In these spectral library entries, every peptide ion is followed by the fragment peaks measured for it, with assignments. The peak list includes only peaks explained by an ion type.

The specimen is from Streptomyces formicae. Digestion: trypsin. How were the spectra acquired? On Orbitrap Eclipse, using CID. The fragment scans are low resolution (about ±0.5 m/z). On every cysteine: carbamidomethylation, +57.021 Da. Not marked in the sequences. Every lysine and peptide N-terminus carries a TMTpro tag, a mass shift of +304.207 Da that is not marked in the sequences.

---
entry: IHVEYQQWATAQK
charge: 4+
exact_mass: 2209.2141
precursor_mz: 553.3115
mz_array: [290.2, 451.3, 452.3, 579.4, 580.4, 650.5, 694.9, 730.4, 751.5, 752.4, 780.9]
intensity_array: [19, 100, 16, 94, 17, 10, 16, 34, 14, 6, 23]
ann: ["y2^2", "y1", "y1 isotope", "y2", "y2 isotope", "y3", "b8^2", "b9^2", "y4", "y4 isotope", "b10^2"]
ID confidence: 99%

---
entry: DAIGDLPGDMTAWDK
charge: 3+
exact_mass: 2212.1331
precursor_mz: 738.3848
mz_array: [451.4, 452.4, 566.3, 567.3, 604.4, 645.3, 662.8, 686.8, 695.8, 722.4, 752.5, 753.5, 776.4, 777.4, 823.4, 824.4, 889.5, 890.6, 924.5, 1461.8]
intensity_array: [51, 9, 73, 29, 8, 15, 20, 26, 17, 100, 76, 40, 11, 6, 20, 26, 66, 47, 6, 6]
ann: ["y1", "y1 isotope", "y2", "y2 isotope", "b3", "b10^2", "y9^2", "b11-H2O^2", "b11^2", "b12-H2O^2", "y3", "y3 isotope", "b5", "b5 isotope", "y4", "b13^2", "b6", "b6 isotope", "y5", "b12"]
ID confidence: 99%